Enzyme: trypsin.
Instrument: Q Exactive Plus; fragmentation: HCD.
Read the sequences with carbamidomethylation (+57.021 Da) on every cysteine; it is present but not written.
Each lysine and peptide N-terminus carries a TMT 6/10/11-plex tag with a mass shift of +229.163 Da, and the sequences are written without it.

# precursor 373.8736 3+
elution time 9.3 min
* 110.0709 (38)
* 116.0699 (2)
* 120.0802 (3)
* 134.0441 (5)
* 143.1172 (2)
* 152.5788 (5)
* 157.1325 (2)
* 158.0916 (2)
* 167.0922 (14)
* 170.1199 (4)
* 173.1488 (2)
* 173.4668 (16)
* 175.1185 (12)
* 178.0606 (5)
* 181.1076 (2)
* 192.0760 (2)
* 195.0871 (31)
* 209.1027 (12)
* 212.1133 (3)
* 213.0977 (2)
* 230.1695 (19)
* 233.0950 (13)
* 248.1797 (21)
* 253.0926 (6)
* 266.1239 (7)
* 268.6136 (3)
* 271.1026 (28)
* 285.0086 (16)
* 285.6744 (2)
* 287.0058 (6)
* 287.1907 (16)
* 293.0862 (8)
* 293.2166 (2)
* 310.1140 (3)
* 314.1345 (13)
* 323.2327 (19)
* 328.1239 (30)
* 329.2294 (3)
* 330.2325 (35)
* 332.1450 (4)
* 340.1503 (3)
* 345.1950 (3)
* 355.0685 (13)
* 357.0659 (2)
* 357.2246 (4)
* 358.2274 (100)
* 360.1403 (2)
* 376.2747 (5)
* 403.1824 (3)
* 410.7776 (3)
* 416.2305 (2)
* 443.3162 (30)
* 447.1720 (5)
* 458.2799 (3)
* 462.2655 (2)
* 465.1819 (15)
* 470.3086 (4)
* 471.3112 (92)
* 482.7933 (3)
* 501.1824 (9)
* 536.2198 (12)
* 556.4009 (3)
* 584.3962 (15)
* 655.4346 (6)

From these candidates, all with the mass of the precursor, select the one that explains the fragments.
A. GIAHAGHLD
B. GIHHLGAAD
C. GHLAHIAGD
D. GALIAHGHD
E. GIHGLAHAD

Candidate D. Series b and y, matched ions: 3 for A, 3 for B, 2 for C, 12 for D and 3 for E.

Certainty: 0.99
Matched peaks: 134.0441 y1, 271.1026 y2, 328.1239 y3, 465.1819 y4, 233.0950 y4++, 536.2198 y5, 268.6136 y5++, 287.1907 b1, 358.2274 b2, 471.3112 b3, 584.3962 b4, 655.4346 b5, 253.0926 y2-H2O, 310.1140 y3-H2O, 447.1720 y4-H2O, 330.2325 a2, 443.3162 a3, 556.4009 a4, 167.0922 internal HG-CO, 181.1076 internal AH-CO, 195.0871 internal HG, 209.1027 internal AH, 266.1239 internal AHG, 332.1450 internal HGH, 403.1824 internal AHGH, 110.0709 H immonium, 230.1695 whole tag